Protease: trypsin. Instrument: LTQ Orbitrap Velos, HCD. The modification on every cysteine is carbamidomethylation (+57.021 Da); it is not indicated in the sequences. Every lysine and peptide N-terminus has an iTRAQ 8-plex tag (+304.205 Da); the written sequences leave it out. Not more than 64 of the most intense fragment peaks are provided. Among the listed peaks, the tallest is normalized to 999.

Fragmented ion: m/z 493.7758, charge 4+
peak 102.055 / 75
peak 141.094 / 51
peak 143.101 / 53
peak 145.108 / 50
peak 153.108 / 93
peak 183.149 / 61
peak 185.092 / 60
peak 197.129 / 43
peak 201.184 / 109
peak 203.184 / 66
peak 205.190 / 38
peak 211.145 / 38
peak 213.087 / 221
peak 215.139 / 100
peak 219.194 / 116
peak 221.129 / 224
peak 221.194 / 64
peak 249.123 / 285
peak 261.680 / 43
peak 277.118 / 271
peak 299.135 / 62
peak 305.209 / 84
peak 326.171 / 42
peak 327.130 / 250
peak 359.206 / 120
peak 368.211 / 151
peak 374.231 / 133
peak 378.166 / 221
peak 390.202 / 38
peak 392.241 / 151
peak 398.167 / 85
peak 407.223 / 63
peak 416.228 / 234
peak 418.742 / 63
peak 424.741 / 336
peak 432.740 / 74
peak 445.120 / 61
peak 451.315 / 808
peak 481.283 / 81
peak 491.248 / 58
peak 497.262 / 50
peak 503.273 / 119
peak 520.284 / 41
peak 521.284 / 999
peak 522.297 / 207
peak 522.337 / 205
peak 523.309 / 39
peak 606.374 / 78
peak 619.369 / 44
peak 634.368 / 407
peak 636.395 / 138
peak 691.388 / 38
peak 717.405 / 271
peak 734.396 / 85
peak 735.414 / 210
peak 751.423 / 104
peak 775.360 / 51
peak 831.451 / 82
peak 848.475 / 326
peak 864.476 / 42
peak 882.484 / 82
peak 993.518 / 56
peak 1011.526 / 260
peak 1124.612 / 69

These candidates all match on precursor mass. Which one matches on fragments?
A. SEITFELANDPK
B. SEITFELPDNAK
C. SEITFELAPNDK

B
Totals of matched b and y ions: 11 for A, 14 for B and 11 for C.

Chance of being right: 0.99
Fragment ions:
m/z 521.284: b2
m/z 451.315: y1
m/z 634.368: b3
m/z 424.741: y5++
m/z 848.475: y5
m/z 249.123: int. TF
m/z 717.405: b4-H2O
m/z 277.118: int. FE
m/z 1011.526: b6
m/z 327.130: int. PDN
m/z 416.228: y5-NH3++
m/z 221.129: int. TF-CO
m/z 213.087: int. PD
m/z 378.166: int. TFE
m/z 735.414: b4
m/z 392.241: b1
m/z 636.395: y3
m/z 503.273: b2-H2O
m/z 751.423: y4
m/z 215.139: int. IT
m/z 398.167: int. PDNA
m/z 734.396: y4-NH3
m/z 305.209: intact tag
m/z 831.451: y5-NH3
m/z 882.484: b5
m/z 481.283: y6++
m/z 606.374: a3
m/z 102.055: immonium E
m/z 1124.612: b7
m/z 183.149: int. LP-CO
m/z 185.092: int. PD-CO
m/z 491.248: int. EITF
m/z 993.518: b6-H2O
m/z 619.369: y3-NH3
m/z 197.129: int. IT-H2O
m/z 261.680: y2++
m/z 864.476: b5-H2O
m/z 326.171: int. LPD
m/z 211.145: int. LP
m/z 390.202: int. FEL